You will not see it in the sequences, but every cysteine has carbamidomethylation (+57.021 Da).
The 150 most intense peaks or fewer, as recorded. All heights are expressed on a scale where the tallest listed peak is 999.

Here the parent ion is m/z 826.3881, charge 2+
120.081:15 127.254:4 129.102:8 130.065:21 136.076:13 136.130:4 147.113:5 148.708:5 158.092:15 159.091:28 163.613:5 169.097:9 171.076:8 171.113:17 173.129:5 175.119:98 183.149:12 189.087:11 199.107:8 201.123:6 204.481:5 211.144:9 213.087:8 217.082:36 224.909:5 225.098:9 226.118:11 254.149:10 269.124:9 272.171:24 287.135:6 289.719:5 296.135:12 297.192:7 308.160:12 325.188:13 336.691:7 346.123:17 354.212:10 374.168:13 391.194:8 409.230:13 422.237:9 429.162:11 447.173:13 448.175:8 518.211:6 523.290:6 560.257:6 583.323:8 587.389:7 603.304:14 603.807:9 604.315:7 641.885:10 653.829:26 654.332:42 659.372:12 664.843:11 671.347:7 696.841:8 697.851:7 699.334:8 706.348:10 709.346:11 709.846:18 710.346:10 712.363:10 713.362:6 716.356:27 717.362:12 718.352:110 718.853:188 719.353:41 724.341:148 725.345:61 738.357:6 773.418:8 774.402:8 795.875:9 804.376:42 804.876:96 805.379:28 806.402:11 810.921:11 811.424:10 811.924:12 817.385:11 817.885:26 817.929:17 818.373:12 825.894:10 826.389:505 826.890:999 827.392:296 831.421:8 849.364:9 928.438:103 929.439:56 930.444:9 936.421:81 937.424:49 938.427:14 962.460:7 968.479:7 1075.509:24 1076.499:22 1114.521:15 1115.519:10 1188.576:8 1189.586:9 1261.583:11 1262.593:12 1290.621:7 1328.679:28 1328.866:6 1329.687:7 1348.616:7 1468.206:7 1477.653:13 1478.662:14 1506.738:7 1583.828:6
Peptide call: TDETLRPDWFSER - 99%
Modified residues: none | Molecular formula: C72H106N20O25 | Monoisotopic mass: 1650.7638 Da | Backbone bonds with an ion: 10 of 12 | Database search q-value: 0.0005
Marked peaks: 175.119 -> y1; 391.194 -> y3; 724.341 -> y5; 936.421 -> y7; 603.304 -> y9 2+; 653.829 -> y10 2+; 718.352 -> y11 2+; 217.082 -> b2; 346.123 -> b3; 447.173 -> b4; 560.257 -> b5; 716.356 -> b6; 928.438 -> b8; 1114.521 -> b9; 1261.583 -> b10; 1348.616 -> b11; 1477.653 -> b12; 158.092 -> y1-NH3; 287.135 -> y2-NH3; 374.168 -> y3-NH3; 1188.576 -> y9-NH3; 709.346 -> y11-H2O 2+; 429.162 -> b4-H2O; 699.334 -> b6-NH3; 189.087 -> a2; 817.385 -> precursor-H2O 2+; 826.389 -> precursor 2+; 213.087 -> internal PD; 120.081 -> imm. F; 159.091 -> imm. W; 448.175 -> b4 M+1; 603.807 -> y9 2+ M+1; 709.846 -> y11-H2O 2+ M+1; 710.346 -> y11-H2O 2+ M+2; 717.362 -> b6 M+1; 718.853 -> y11 2+ M+1; 719.353 -> y11 2+ M+2; 725.345 -> y5 M+1; 826.890 -> precursor 2+ M+1; 827.392 -> precursor 2+ M+2; 929.439 -> b8 M+1; 930.444 -> b8 M+2; 937.424 -> y7 M+1; 938.427 -> y7 M+2; 1115.519 -> b9 M+1; 1189.586 -> y9-NH3 M+1; 1262.593 -> b10 M+1; 1478.662 -> b12 M+1
Probably mixed in: QPVPGVLLMDYHQR, 2+, precursor 826.93. Ions: 226.118 -> b2; 325.188 -> b3; 422.237 -> b4; 849.364 -> y6; 1328.679 -> y11

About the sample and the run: Proteolysis was carried out with trypsin. MS instrument: Orbitrap Fusion.